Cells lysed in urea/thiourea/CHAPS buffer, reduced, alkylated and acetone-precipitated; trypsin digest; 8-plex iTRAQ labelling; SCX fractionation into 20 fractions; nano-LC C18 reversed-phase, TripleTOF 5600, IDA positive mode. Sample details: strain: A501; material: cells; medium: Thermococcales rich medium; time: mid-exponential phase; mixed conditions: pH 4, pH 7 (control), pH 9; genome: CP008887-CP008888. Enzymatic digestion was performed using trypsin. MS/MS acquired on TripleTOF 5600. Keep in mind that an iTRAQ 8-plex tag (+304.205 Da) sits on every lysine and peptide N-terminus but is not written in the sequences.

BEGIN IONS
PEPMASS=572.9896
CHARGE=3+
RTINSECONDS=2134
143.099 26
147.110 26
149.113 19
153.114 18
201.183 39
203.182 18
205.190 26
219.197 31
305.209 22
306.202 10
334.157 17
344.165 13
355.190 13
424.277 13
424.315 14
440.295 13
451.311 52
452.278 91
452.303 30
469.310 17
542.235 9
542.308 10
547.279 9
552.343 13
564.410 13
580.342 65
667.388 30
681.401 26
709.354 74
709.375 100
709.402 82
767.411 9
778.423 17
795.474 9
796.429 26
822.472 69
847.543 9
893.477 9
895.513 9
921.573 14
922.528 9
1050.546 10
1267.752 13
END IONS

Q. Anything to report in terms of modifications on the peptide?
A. The answer is no.

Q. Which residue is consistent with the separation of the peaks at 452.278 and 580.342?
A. For a gap of 128.064, the match is glutamine (Q), with residue mass 128.059.

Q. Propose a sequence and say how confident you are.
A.
1. FQELVESEK (99%)

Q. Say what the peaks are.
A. 451.311 is y1+ | 667.388 is y3+ | 796.429 is y4+ | 895.513 is y5+ | 452.278 is b1+ | 580.342 is b2+ | 709.375 is b3+ | 822.472 is b4+ | 1050.546 is b6+ | 778.423 is y4-H2O+ | 424.277 is a1+ | 552.343 is a2+ | 681.401 is a3+ | 305.209 is intact tag

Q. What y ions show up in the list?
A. y1, y3, y4 and y5.